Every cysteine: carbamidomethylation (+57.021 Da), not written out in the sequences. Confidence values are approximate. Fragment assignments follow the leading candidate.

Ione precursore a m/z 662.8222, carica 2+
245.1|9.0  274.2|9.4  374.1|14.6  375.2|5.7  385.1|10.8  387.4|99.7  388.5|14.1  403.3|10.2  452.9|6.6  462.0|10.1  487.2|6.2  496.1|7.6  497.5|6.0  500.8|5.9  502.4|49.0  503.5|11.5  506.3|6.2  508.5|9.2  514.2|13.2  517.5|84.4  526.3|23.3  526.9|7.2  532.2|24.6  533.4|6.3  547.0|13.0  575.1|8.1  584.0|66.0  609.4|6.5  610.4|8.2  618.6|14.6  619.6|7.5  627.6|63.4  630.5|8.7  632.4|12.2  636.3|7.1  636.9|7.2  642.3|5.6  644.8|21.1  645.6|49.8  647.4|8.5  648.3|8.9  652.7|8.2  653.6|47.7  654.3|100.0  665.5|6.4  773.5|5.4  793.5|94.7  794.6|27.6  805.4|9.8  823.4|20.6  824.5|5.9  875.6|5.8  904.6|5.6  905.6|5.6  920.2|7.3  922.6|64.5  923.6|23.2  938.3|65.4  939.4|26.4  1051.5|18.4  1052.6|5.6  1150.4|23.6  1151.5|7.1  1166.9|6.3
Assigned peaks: 654.3 (parent-18(2+)) | 387.4 (y3) | 793.5 (y6) | 584.0 (y9(2+)) | 938.3 (b8) | 922.6 (y7) | 627.6 (y10(2+)) | 502.4 (y4) | 794.6 (y6 13C) | 939.4 (b8 13C) | 532.2 (b5) | 526.3 (y8(2+) or b9(2+)) | 923.6 (y7 13C) | 823.4 (b7) | 1051.5 (b9 or y8) | 388.5 (y3 13C) | 514.2 (b5-18) | 503.5 (y4 13C) | 385.1 (b4-18) | 403.3 (b4) | 462.0 (y7(2+)) | 805.4 (b7-18) | 274.2 (y2 or b3) | 647.4 (y5-18) | 452.9 (y7-18(2+)) | 665.5 (y5) | 533.4 (b5 13C) | 824.5 (b7 13C) | 642.3 (b6-18) | 904.6 (y7-18)
Proposed peptide: ASDEEKYDLVR
Confidence: 99%
Alternative assignments: none in contention
PTMs: none
Elemental formula: C56H89N15O22
Precursor mass error: -0.6 ppm
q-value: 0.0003
Residues the ladder does not order: D3-E4, L9-R11

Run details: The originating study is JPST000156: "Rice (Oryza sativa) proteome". This one is from Oryza sativa. Conditions of this sample: material: undifferentiated cultured cells; extract: tryptic digest. The protease here was trypsin. MS used: LTQ Orbitrap. MS2 resolution: low (0.5 m/z tolerance).